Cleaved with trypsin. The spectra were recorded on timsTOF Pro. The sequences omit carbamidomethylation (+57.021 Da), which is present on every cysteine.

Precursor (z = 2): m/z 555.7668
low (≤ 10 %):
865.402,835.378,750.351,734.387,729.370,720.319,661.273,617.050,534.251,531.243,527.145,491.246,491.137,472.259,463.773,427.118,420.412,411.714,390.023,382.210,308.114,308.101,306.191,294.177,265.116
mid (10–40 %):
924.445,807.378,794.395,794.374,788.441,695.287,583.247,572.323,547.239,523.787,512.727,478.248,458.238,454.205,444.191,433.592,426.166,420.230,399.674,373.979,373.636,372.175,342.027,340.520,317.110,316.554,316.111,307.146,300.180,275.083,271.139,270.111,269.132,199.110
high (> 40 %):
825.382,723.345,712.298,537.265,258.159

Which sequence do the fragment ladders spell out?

The precursor, m/z 555.7668 with charge state 2+, has neutral mass 1109.519 Da.

y series, C-terminal residue first, counted from water plus a proton (19.018):
y2 307.146: +288.128 = a gap that could be C(+57.02) + K
y3 454.205: +147.059 = F
y4 583.247: +129.042 = E
y5 712.298: +129.051 = E
y6 825.382: +113.084 = L/I
y7 924.445: +99.063 = V
Going from the last y ion to the whole peptide (MH+): 186.08 = W

Together the steps give WVLEEF(288.128 Da), with each open stretch written as its mass. L is written for L/I.

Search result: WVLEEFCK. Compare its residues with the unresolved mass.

C(+57.02)K weighs 288.126, for the gap of 288.128.
Peptide mass: 1109.522 Da (calculated).

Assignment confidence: 0.99
Ions assigned:
m/z 825.382: y6
m/z 258.159: a2
m/z 712.298: y5
m/z 924.445: y7
m/z 583.247: y4
m/z 307.146: y2
m/z 454.205: y3
m/z 372.175: int LEE
m/z 807.378: y6-H2O